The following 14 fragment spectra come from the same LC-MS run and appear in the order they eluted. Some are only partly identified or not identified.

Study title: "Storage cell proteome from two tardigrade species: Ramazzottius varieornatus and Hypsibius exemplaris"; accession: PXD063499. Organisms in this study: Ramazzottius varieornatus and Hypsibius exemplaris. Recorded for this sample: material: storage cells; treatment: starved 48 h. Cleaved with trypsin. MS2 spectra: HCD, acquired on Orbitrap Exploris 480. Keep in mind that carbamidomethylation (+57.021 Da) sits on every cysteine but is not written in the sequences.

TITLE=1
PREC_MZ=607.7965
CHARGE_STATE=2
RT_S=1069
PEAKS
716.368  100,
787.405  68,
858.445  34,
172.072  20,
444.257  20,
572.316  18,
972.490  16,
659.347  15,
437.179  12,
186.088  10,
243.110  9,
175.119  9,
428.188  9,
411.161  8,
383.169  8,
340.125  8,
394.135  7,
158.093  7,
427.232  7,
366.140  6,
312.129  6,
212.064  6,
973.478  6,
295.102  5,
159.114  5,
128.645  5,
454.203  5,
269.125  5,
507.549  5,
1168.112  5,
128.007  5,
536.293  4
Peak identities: 175.12 is y1 +R | 444.26 is y4 +P[+15.9949]GV | 572.32 is y6 +GA | 659.35 is y7 +S | 716.37 is y8 +G | 787.41 is y9 +A | 858.45 is y10 +A | 972.49 is y11 +N | 172.07 is b2 +GN | 243.11 is b3 +A | 428.19 is b5 +NA | 158.09 is y1-NH3 | 427.23 is y4-NH3 | 340.13 is b4-NH3 | 411.16 is b5-NH3 | 186.09 is internal NA
Best candidate: GNANAAGSGAP[+15.9949]GVR, 70%
Measured neutral mass: 1213.578 Da

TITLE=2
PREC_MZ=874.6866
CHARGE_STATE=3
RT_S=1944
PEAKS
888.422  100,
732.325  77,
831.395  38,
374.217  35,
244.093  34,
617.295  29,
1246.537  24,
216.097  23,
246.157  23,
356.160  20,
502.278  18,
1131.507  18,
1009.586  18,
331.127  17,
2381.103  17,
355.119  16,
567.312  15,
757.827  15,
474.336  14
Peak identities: 246.16 is y2 +AR | 374.22 is y3 +Q | 502.28 is y4 +Q | 617.30 is y5 +D | 732.33 is y6 +D | 831.40 is y7 +V | 888.42 is y8 +G | 1131.51 is y10 +DQ | 1246.54 is y11 +D | 356.16 is b4-H2O | 216.10 is internal SQ | 244.09 is internal QD | 331.13 is internal SQD
Best candidate: SASQDQDQGEDQSDDQGVDDQQAR, 90%
Elemental formula: C98H152N34O51 | Calculated monoisotopic mass: 2621.0346 Da | Matched intensity: 83% | Backbone bonds with an ion: 9 of 23 | Measured neutral mass: 2621.038 Da | Residues the ladder does not order: S1-S13, D15-Q16, A23-R24

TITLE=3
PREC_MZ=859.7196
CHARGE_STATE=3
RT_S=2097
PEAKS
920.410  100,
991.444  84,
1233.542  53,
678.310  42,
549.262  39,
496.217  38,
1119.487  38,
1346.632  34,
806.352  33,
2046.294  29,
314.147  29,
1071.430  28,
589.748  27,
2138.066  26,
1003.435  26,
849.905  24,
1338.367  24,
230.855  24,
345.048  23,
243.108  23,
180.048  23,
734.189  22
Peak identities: 549.26 is y5 | 678.31 is y6 +E | 806.35 is y7 +Q | 920.41 is y8 +N | 991.44 is y9 +A | 496.22 is y9(2+) | 1119.49 is y10 +Q | 1233.54 is y11 +N | 1346.63 is y12 +I | 314.15 is b4 | 243.11 is internal NQ
Best candidate: AAGNAGAGGNSQSTSINQANQESTADR, 90%
Elemental formula: C98H161N37O45 | Calculated monoisotopic mass: 2576.1447 Da | Matched intensity: 65% | Backbone bonds with an ion: 9 of 26 | Measured neutral mass: 2576.137 Da | Residues the ladder does not order: A1-N4, A5-S15, S23-R27

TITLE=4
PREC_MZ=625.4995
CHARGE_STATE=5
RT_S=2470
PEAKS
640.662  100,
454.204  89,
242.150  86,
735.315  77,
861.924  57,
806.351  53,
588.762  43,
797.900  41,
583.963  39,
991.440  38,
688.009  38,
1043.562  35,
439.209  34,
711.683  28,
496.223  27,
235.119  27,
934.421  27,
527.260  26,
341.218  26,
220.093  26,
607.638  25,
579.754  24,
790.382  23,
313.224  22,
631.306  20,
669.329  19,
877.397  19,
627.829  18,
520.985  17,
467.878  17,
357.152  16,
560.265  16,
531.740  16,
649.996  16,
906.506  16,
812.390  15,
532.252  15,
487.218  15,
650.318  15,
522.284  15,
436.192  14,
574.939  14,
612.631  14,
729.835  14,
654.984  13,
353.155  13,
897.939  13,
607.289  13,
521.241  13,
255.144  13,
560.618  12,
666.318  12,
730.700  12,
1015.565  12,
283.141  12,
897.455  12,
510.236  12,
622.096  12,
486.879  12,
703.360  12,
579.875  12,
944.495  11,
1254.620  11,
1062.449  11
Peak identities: 220.09 is y2 +SN | 357.15 is y3 +H | 454.20 is y4 +P | 735.32 is y7 +GSH | 806.35 is y8 +A | 877.40 is y9 +A | 934.42 is y10 +G | 991.44 is y11 +G | 496.22 is y11(2+) | 531.74 is y12(2+) +A | 588.76 is y14(2+) +GG | 467.88 is y17(3+) +AT[-18.0106]A | 729.84 is y18(2+) +G | 486.88 is y18(3+) | 242.15 is b3 +VAA | 341.22 is b4 +V | 906.51 is b9 | 1043.56 is b10 +H | 522.28 is b10(2+) | 627.83 is b12(2+) +PN | 797.90 is b16(2+) | 861.92 is b18(2+) +AG | 897.46 is b19(2+) +A | 650.00 is b21(3+) +T[-18.0106]A | 688.01 is b23(3+) +GG | 711.68 is b24(3+) +A | 730.70 is b25(3+) +G | 436.19 is y4-H2O | 487.22 is y11-H2O(2+) | 579.75 is y14-H2O(2+) | 703.36 is b14-NH3(2+) | 313.22 is a4 | 1015.57 is a10 | 622.10 is precursor-NH3(5+) | 235.12 is internal HP | 283.14 is internal NPA | 353.16 is internal AGSH
Best candidate: VAAVVDHTIHPNPAGDAGAT[-18.0106]AGGAGGAAGSHPHSN, 85%
Elemental formula: C131H199N45O45 | Calculated monoisotopic mass: 3122.4667 Da | Matched intensity: 66% | Backbone bonds with an ion: 19 of 34 | Measured neutral mass: 3122.461 Da | Residues the ladder does not order: V1-A3, V5-I9, P11-N12, P13-D16, T20-A21, G29-H31, S34-N35

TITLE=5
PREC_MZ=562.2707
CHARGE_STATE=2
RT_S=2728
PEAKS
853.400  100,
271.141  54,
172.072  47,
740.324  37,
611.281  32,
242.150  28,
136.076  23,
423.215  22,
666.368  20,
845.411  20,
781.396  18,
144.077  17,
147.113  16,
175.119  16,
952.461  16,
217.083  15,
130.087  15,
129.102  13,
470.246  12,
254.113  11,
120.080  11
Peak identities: 175.12 is y1 +R | 611.28 is y5 | 740.32 is y6 +E | 853.40 is y7 +I | 172.07 is b2 +NG | 271.14 is b3 +V | 254.11 is b3-NH3 | 144.08 is a2 | 136.08 is Imm-Y
Best candidate: NGVIEYSADR, 99%
Elemental formula: C47H74N14O18 | Calculated monoisotopic mass: 1122.5306 Da | Matched intensity: 62% | Backbone bonds with an ion: 5 of 9 | Measured neutral mass: 1122.527 Da | Residues the ladder does not order: N1-G2, Y6-D9

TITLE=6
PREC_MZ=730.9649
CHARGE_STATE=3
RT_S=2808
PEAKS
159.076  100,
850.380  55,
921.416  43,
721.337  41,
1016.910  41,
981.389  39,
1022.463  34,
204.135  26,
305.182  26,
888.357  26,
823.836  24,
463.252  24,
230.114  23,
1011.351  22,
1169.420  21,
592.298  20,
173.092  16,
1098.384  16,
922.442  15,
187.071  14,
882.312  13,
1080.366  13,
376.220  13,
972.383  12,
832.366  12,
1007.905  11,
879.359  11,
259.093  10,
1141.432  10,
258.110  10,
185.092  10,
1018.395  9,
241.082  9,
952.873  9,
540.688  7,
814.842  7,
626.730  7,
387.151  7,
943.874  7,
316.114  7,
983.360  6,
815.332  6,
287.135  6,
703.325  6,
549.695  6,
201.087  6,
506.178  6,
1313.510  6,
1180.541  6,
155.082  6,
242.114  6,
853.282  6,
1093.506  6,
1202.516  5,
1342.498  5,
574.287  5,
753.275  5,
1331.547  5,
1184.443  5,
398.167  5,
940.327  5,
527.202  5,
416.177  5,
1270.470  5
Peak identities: 204.14 is y2 +GK | 305.18 is y3 +T | 376.22 is y4 +A | 463.25 is y5 +S | 592.30 is y6 +E | 721.34 is y7 +E | 850.38 is y8 +E | 921.42 is y9 +A | 1022.46 is y10 +T | 1093.51 is y11 +A | 1180.54 is y12 +S | 1331.55 is y13 +E[+21.9819] | 823.84 is y16(2+) +GEE | 888.36 is y17(2+) +E | 952.87 is y18(2+) +E | 981.39 is y19(2+) +G | 1016.91 is y20(2+) +A | 159.08 is b2 +SA | 230.11 is b3 +A | 287.14 is b4 +G | 416.18 is b5 +E | 1011.35 is b10 | 1098.38 is b11 +S | 1169.42 is b12 +A | 1270.47 is b13 +T | 574.29 is y6-H2O | 703.33 is y7-H2O | 832.37 is y8-H2O | 879.36 is y17-H2O(2+) | 943.87 is y18-H2O(2+) | 972.38 is y19-H2O(2+) | 1007.91 is y20-H2O(2+) | 398.17 is b5-H2O | 1080.37 is b11-H2O | 983.36 is a10 | 1141.43 is a12 | 155.08 is internal AT-H2O | 173.09 is internal AT | 187.07 is internal GE | 201.09 is internal AE | 241.08 is internal EE-H2O | 258.11 is internal AGE | 259.09 is internal EE | 316.11 is internal GEE | 387.15 is internal AGEE
Best candidate: SAAGEEGEEESATAEEESATGK and a sodium ion in place of a proton (+21.982 Da), position not fixed by the fragments, 90%
Measured neutral mass: 2189.873 Da

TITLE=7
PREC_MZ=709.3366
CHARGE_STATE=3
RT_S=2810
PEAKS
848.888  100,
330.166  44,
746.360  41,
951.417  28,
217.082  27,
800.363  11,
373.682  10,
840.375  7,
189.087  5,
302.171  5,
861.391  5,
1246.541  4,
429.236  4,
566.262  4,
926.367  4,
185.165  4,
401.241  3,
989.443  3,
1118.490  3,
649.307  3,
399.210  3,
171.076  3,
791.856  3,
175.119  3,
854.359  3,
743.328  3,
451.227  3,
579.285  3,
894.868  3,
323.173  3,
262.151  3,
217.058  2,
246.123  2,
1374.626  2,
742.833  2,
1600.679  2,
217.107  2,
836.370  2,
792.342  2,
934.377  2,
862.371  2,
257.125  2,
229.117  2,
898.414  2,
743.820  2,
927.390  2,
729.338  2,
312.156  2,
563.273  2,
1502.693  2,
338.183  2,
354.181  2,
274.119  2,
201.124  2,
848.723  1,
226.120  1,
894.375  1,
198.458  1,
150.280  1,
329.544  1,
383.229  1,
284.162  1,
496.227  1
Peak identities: 175.12 is y1 +R | 262.15 is y2 +S | 399.21 is y3 +H | 649.31 is y5 +SY | 746.36 is y6 +P | 373.68 is y6(2+) | 861.39 is y7 +D | 989.44 is y8 +Q | 1118.49 is y9 +E | 1246.54 is y10 +Q | 800.36 is y13(2+) +PQQ | 848.89 is y14(2+) +P | 898.41 is y15(2+) +V | 217.08 is b2 +TD | 330.17 is b3 +L | 429.24 is b4 +V | 729.34 is y6-NH3 | 742.83 is y12-H2O(2+) | 743.33 is y12-NH3(2+) | 791.86 is y13-NH3(2+) | 840.38 is y14-NH3(2+) | 312.16 is b3-H2O | 189.09 is a2 | 302.17 is a3 | 401.24 is a4 | 201.12 is internal DL-CO | 226.12 is internal PQ | 229.12 is internal DL | 257.13 is internal QQ | 323.17 is internal PPQ | 354.18 is internal PQQ | 451.23 is internal PPQQ | 579.29 is internal PPQQQ
Best candidate: TDLVPPQQQEQDPSYHSR selected as M+1, 99%
Elemental formula: C90H137N27O33 | Calculated monoisotopic mass: 2123.9872 Da | Matched intensity: 78% | Backbone bonds with an ion: 13 of 17 | Measured neutral mass: 2124.988 Da (M+1 peak) | Residues the ladder does not order: T1-D2, P6-Q8, S14-Y15

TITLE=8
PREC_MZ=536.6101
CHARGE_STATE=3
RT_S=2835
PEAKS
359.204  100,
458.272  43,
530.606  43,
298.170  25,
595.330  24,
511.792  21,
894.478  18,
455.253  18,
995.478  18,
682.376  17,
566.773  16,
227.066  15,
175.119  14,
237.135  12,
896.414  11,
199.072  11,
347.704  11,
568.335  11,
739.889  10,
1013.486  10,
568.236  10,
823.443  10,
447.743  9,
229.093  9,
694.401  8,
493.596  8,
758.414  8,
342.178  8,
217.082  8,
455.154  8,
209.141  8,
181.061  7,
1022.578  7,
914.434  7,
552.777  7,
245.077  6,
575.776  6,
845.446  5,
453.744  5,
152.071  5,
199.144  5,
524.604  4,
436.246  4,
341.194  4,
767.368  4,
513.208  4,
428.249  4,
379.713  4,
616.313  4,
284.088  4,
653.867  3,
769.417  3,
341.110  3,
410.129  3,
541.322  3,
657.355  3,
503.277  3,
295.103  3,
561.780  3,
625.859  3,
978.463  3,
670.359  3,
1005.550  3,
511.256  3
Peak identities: 175.12 is y1 +R | 359.20 is y3 +PS | 458.27 is y4 +V | 595.33 is y5 +H | 298.17 is y5(2+) | 694.40 is y6 +V | 347.70 is y6(2+) | 823.44 is y7 +E | 894.48 is y8 +A | 447.74 is y8(2+) | 1022.58 is y9 +K | 511.79 is y9(2+) | 568.34 is y10(2+) +L | 653.87 is y12(2+) +GN | 436.25 is y12(3+) | 682.38 is y13(2+) +G | 455.25 is y13(3+) | 739.89 is y14(2+) +D | 493.60 is y14(3+) | 245.08 is b2 +ED | 1013.49 is b10 | 575.78 is b11(2+) +H | 341.19 is y3-H2O | 342.18 is y3-NH3 | 1005.55 is y9-NH3 | 503.28 is y9-NH3(2+) | 227.07 is b2-H2O | 284.09 is b3-H2O | 341.11 is b4-H2O | 455.15 is b5-H2O | 568.24 is b6-H2O | 767.37 is b8-H2O | 896.41 is b9-H2O | 995.48 is b10-H2O | 566.77 is b11-H2O(2+) | 616.31 is b12-H2O(2+) | 217.08 is a2 | 530.61 is precursor-H2O(3+) | 209.14 is internal VH-CO | 229.09 is internal GGN | 237.14 is internal VH | 428.25 is internal KAEV
Best candidate: EDGGNLKAEVHVPSR, 99%
Elemental formula: C67H110N22O24 | Calculated monoisotopic mass: 1606.8063 Da | Matched intensity: 85% | Backbone bonds with an ion: 12 of 14 | Measured neutral mass: 1606.808 Da | Residues the ladder does not order: G4-N5, P13-S14

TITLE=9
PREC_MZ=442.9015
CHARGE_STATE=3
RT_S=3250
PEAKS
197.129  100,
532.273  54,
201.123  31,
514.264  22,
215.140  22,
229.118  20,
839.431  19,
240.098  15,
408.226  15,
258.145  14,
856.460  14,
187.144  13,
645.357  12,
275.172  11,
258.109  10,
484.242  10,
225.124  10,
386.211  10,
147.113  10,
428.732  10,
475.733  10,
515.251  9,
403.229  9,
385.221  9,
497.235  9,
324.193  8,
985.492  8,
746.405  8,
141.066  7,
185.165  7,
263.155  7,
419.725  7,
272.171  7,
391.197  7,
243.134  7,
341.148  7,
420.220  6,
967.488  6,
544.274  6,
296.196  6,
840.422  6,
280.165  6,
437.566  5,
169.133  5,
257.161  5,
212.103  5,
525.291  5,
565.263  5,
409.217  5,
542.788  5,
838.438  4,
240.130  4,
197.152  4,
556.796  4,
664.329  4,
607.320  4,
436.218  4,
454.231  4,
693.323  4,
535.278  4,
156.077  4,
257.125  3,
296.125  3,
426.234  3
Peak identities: 147.11 is y1 +K | 275.17 is y2 +Q | 403.23 is y3 +Q | 532.27 is y4 +E | 645.36 is y5 +I | 856.46 is y7 +QT[-18.0106] | 428.73 is y7(2+) | 985.49 is y8 +E | 542.79 is y9(2+) +V | 243.13 is b2 +EL | 257.16 is y2-H2O | 258.15 is y2-NH3 | 385.22 is y3-H2O | 514.26 is y4-H2O | 515.25 is y4-NH3 | 838.44 is y7-H2O | 839.43 is y7-NH3 | 419.73 is y7-H2O(2+) | 420.22 is y7-NH3(2+) | 967.49 is y8-H2O | 484.24 is y8-H2O(2+) | 225.12 is b2-H2O | 324.19 is b3-H2O | 664.33 is b6-H2O | 215.14 is a2 | 169.13 is internal T[-18.0106]I-CO | 197.13 is internal T[-18.0106]I | 201.12 is internal VE-CO | 212.10 is internal QT[-18.0106] | 229.12 is internal VE | 240.10 is internal EQ-H2O | 257.13 is internal QQ | 258.11 is internal EQ | 341.15 is internal EQT[-18.0106] | 454.23 is internal EQT[-18.0106]I
Best candidate: ELVEQT[-18.0106]IEQQK, 60%
Measured neutral mass: 1325.683 Da

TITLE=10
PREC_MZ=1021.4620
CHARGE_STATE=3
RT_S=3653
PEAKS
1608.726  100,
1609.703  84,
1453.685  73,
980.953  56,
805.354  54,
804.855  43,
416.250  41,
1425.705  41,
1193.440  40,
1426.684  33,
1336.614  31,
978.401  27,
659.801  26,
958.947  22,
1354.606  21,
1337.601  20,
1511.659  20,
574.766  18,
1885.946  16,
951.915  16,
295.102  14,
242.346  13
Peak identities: 416.25 is y4 | 978.40 is y9 | 1511.66 is y14 | 1608.73 is y15 +P | 804.86 is y15(2+) | 1354.61 is b12 | 1453.69 is b13 +V | 574.77 is b10-H2O(2+) | 1336.61 is b12-H2O | 1337.60 is b12-NH3 | 805.35 is y15(2+)+i
Best candidate: VEEDRYATTTTSVPAGNYQSMNDDPATK selected as M+1, 60%
Measured neutral mass: 3061.364 Da (M+1 peak)

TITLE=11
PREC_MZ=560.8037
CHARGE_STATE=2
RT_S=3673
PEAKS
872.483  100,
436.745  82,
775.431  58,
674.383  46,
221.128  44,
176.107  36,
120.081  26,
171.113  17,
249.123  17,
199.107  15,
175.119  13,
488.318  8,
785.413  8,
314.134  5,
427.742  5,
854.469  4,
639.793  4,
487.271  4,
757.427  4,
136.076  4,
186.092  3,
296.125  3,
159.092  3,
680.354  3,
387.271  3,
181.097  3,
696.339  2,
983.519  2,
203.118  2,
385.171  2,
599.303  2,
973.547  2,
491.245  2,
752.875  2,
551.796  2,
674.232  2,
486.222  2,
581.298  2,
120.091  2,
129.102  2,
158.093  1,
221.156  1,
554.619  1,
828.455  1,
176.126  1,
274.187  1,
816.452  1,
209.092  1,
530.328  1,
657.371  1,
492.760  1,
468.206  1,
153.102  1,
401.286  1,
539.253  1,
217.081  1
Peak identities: 175.12 is y1 +R | 274.19 is y2 +V | 387.27 is y3 +L | 488.32 is y4 +T | 674.38 is y6 +DA | 775.43 is y7 +T | 872.48 is y8 +P | 436.75 is y8(2+) | 487.27 is y9(2+) +T | 249.12 is b2 +FT | 158.09 is y1-NH3 | 757.43 is y7-H2O | 854.47 is y8-H2O | 427.74 is y8-H2O(2+) | 221.13 is a2 | 551.80 is precursor-H2O(2+) | 171.11 is internal TP-CO | 181.10 is internal TP-H2O | 199.11 is internal TP | 217.08 is internal TD | 296.13 is internal PTD-H2O | 314.13 is internal PTD | 385.17 is internal PTDA | 486.22 is internal PTDAT | 599.30 is internal PTDATL | 120.08 is Imm-F
Best candidate: FTPTDATLVR, 99%
Elemental formula: C50H81N13O16 | Calculated monoisotopic mass: 1119.5924 Da | Matched intensity: 83% | Backbone bonds with an ion: 8 of 9 | Measured neutral mass: 1119.593 Da | Residues the ladder does not order: D5-A6

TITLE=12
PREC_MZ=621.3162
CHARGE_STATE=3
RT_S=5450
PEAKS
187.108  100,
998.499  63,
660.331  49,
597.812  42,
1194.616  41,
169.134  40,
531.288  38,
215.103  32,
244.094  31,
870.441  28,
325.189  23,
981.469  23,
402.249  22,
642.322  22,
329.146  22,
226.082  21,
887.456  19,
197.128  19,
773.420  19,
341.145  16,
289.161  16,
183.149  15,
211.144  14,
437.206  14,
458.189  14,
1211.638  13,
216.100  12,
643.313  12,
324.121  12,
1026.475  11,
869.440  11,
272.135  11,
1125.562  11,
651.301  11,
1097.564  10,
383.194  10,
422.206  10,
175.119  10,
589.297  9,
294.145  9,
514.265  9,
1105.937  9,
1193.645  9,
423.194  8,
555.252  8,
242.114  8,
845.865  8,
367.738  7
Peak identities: -
Best candidate: no reliable match
Measured neutral mass: 1860.927 Da

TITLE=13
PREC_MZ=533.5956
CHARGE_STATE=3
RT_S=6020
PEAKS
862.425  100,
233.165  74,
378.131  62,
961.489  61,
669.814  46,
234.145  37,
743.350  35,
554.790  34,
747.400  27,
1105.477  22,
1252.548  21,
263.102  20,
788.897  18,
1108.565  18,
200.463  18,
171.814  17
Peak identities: 234.15 is y2 +SK | 747.40 is y6 | 862.43 is y7 +D | 961.49 is y8 +V | 1108.57 is y9 +F | 554.79 is y9(2+) | 669.81 is y11(2+) +DD | 743.35 is y12(2+) +F | 233.17 is a2 | 263.10 is internal FD | 378.13 is internal FDD
Best candidate: LFDDFVDELRDSK, 99%
Elemental formula: C71H107N17O25 | Calculated monoisotopic mass: 1597.7624 Da | Matched intensity: 84% | Backbone bonds with an ion: 7 of 12 | Measured neutral mass: 1597.765 Da | Residues the ladder does not order: E8-D11, S12-K13

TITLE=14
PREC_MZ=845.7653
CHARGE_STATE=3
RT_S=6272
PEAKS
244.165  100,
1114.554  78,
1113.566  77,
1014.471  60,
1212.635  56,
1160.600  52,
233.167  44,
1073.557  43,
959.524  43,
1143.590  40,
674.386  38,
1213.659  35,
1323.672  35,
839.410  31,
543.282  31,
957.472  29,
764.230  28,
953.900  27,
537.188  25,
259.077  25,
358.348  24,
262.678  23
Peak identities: 244.17 is y2 +PK | 674.39 is y5 +LW[+31.9898]V | 959.52 is y8 +GDL | 1073.56 is y9 +N | 1160.60 is y10 +S | 1323.67 is y11 +Y | 957.47 is b8 | 1014.47 is b9 +G | 1113.57 is b10 +V | 1212.64 is b11 +V | 1143.59 is y10-NH3 | 233.17 is a2
Best candidate: LFSEEHTIGVVYSNGDLLW[+31.9898]VPK, 40%
Measured neutral mass: 2534.274 Da